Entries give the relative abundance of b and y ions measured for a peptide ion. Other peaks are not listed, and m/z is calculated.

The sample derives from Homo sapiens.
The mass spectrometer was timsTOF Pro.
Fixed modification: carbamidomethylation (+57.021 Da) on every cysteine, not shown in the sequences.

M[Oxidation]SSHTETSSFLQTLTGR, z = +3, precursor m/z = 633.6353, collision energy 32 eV
333.188 34 y3
446.272 53 y4
547.320 83 y5
560.213 60 b5
675.378 100 y6
788.462 30 y7
790.304 49 b7
877.336 22 b8
935.531 44 y8
964.368 20 b9

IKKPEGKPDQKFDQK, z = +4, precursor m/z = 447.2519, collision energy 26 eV
390.198 78 y3
503.254 82 y8 2+
537.267 100 y4
596.377 38 b5
665.362 36 y5
708.859 61 y12 2+
793.420 46 y6
1005.500 9 y8
1190.616 71 y10

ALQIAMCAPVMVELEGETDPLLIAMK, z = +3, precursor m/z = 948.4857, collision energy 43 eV
313.187 100 b3
426.271 37 b4
497.308 69 b5
575.359 89 y5
628.349 7 b6
715.384 47 y13 2+
785.495 28 y7
788.379 56 b7
859.416 48 b8
900.522 56 y8
956.469 37 b9
1001.570 54 y9
1130.613 16 y10
1186.578 19 b11
1187.634 38 y11
1316.677 50 y12

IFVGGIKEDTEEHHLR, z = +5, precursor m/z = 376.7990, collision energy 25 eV
346.185 86 y5 2+
425.262 98 y3
474.271 52 b5
562.321 100 y4
583.265 73 y9 2+
691.363 44 y5
820.406 34 y6
921.454 63 y7

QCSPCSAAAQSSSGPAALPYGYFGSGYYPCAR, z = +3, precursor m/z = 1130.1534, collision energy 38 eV
406.187 100 y3
503.239 59 y4
666.303 67 y5
829.359 19 y14 2+
862.318 71 b8
886.388 40 y7
1005.464 52 y18 2+
1033.975 88 y19 2+
1061.414 44 b10
1228.552 79 y23 2+
1657.710 48 y14

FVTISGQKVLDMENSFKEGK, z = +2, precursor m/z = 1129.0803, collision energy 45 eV
247.144 71 b2
333.177 51 y3
348.192 63 b3
461.272 37 y4
461.276 100 b4
733.388 46 b7

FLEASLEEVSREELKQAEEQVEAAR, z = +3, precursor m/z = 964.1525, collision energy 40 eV
261.160 58 b2
317.193 44 y3
390.202 84 b3
461.239 51 b4
545.304 49 y5
548.271 43 b5
629.823 100 y11 2+
673.363 52 y6
686.365 20 y12 2+
790.398 70 b7
802.405 24 y7
893.458 49 y15 2+
931.448 38 y8
980.505 96 b17 2+
986.508 46 y17 2+
1002.485 60 y9
1045.026 71 b18 2+
1051.030 40 y18 2+
1115.551 89 y19 2+
1172.093 80 y20 2+
1215.609 51 y21 2+
1223.111 75 b21 2+
1315.649 30 y23 2+
1358.669 52 b24 2+
1632.812 51 b14

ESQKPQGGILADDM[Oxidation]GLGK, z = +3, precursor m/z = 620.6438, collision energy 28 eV
317.218 83 y3
345.140 55 b3
374.240 83 y4
406.698 8 b8 2+
411.687 41 y8 2+
463.241 75 b9 2+
468.229 54 y9 2+
519.783 79 b10 2+
521.275 48 y5
553.282 53 y11 2+
570.288 33 b5
636.302 20 y6
698.347 52 b6
743.846 83 b14 2+
751.329 87 y7
758.395 85 y15 2+
812.390 34 b8
822.366 76 y8
822.425 26 y16 2+
865.941 100 y17 2+
925.474 60 b9
935.450 96 y9
1048.534 48 y10
1105.556 36 y11

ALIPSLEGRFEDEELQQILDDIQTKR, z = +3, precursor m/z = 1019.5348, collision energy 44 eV
298.213 79 b3
380.719 58 y6 2+
404.262 81 y3
532.320 67 y4
551.317 78 y9 2+
595.381 55 b6
615.346 69 y10 2+
645.404 68 y5
679.375 57 y11 2+
724.424 29 b7
760.431 53 y6
793.888 76 b14 2+
800.439 100 y13 2+
875.458 22 y7
922.473 38 y15 2+
978.489 47 b17 2+
988.542 39 y8
1035.031 50 b18 2+
1101.626 7 y9
1149.087 55 b20 2+
1213.658 34 b11
1229.685 30 y10
1328.684 32 b12
1331.670 9 y22 2+
1357.743 28 y11
1380.196 42 y23 2+

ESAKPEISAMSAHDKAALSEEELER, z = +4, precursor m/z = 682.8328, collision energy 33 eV
217.082 43 b2
338.169 58 y5 2+
417.246 31 y3
446.206 33 y7 2+
502.748 53 y8 2+
546.288 39 y4
637.833 32 y11 2+
642.309 40 b6
675.331 100 y5
755.393 31 b7
763.876 41 y13 2+
791.880 20 b15 2+
799.394 27 y14 2+
804.373 12 y6
827.399 43 b16 2+
842.910 38 y15 2+
891.405 48 y7
908.431 26 y16 2+
913.463 10 b9
943.949 34 y17 2+
987.465 33 y18 2+
1004.490 24 y8
1075.527 25 y9
1146.564 31 y10
1157.055 37 y21 2+
1202.572 17 b12
1389.686 13 y12

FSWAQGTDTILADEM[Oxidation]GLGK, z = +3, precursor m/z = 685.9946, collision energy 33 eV
235.108 33 b2
317.218 42 y3
374.240 42 y4
383.176 27 y7 2+
418.695 32 y8 2+
421.187 14 b3
475.237 40 y9 2+
492.224 33 b4
521.275 20 y5
620.283 12 b5
650.318 34 y6
677.304 27 b6
765.345 27 y7
778.352 16 b7
818.398 12 y16 2+
836.382 100 y8
893.379 15 b8
949.466 6 y9
994.427 9 b9
1062.550 17 y10
1107.510 11 b10
1291.632 14 b12

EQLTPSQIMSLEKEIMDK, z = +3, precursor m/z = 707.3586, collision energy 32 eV
371.193 47 b3
393.180 64 y3
472.240 51 b4
763.402 36 y6
824.918 100 y14 2+
875.442 44 y15 2+
892.444 39 y7
931.984 80 y16 2+

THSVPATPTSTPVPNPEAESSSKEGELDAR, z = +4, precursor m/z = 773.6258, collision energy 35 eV
246.156 85 y2
446.730 100 b9 2+
522.267 51 b5
593.304 64 b6
654.307 45 y12 2+
694.352 73 b7
789.374 49 y7
802.874 55 y15 2+
859.895 37 y16 2+
908.421 57 y17 2+
979.484 27 b10
1006.482 59 y19 2+
1080.532 15 b11
1178.565 44 y11

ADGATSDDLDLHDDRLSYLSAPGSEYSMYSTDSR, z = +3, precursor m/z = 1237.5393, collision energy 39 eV
262.151 47 y2
315.130 41 b4
728.321 88 y6
733.263 42 b8
775.825 59 y14 2+
799.340 41 b15 2+
855.882 69 b16 2+
859.361 32 y7
899.398 74 b17 2+
946.393 41 y8
961.375 47 b10
1109.457 57 y9
1116.506 74 b21 2+
1135.523 90 y20 2+
1193.037 100 y21 2+
1193.543 46 b23 2+
1238.499 93 y10
1479.606 63 y13
1492.149 53 b28 2+